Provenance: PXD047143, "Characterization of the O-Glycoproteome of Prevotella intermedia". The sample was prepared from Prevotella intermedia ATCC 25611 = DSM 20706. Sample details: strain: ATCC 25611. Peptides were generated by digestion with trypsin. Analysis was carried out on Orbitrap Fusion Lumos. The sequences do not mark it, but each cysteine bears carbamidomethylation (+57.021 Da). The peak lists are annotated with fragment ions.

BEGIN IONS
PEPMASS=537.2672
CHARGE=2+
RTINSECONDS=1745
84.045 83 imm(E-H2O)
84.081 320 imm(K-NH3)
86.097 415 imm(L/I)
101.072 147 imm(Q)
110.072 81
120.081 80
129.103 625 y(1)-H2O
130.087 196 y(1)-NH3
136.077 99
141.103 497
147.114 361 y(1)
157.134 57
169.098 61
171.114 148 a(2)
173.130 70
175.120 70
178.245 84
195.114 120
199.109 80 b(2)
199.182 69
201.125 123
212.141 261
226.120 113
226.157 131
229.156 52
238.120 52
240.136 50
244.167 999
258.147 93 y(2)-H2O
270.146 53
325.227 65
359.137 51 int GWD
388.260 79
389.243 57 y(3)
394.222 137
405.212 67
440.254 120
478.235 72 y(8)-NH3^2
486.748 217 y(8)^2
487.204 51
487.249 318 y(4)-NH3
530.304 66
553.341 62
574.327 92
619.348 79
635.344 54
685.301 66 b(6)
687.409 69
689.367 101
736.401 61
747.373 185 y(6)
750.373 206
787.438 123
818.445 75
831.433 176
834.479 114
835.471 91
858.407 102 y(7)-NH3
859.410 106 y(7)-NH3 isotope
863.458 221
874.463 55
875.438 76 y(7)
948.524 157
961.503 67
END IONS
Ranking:
1. TPQGWDIEK [0.99]
Modifications: none
Molecular formula: C48H72N12O16
Mass error: +0.9 ppm
Cleavages seen: 5 of 8
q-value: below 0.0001
Precursor neutral mass: 1072.520 Da
Residues the ladder does not order: G4-D6, I7-E8